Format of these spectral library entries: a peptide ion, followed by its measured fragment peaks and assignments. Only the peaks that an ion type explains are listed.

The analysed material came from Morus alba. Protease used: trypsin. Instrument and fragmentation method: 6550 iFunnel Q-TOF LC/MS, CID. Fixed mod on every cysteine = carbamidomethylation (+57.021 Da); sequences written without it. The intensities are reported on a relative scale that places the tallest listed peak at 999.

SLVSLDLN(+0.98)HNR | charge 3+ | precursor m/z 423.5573
Mz=72.080 | h=310 | ion=immonium V
Mz=86.095 | h=363 | ion=immonium L/I
Mz=87.056 | h=38 | ion=immonium N
Mz=159.112 | h=66 | ion=internal-VS-CO
Mz=173.127 | h=999 | ion=a2
Mz=174.128 | h=89 | ion=a2 13C
Mz=187.108 | h=94 | ion=internal-VS
Mz=201.122 | h=392 | ion=b2
Mz=271.127 | h=36 | ion=y4 2+
Mz=300.189 | h=103 | ion=b3
Mz=327.671 | h=35 | ion=y5 2+
Mz=385.178 | h=47 | ion=y6 2+
Mz=387.224 | h=33 | ion=b4
Mz=415.218 | h=77 | ion=internal-VSLD
Mz=426.218 | h=56 | ion=y3
Mz=441.723 | h=69 | ion=y7 2+
Mz=476.732 | h=48 | ion=y8-NH3 2+
Mz=485.240 | h=475 | ion=y8 2+
Mz=526.272 | h=37 | ion=y9-NH3 2+
Mz=534.776 | h=616 | ion=y9 2+
Mz=541.249 | h=123 | ion=y4
Mz=591.312 | h=30 | ion=y10 2+
Mz=769.353 | h=49 | ion=y6
Mz=969.461 | h=45 | ion=y8
How sure: 0.98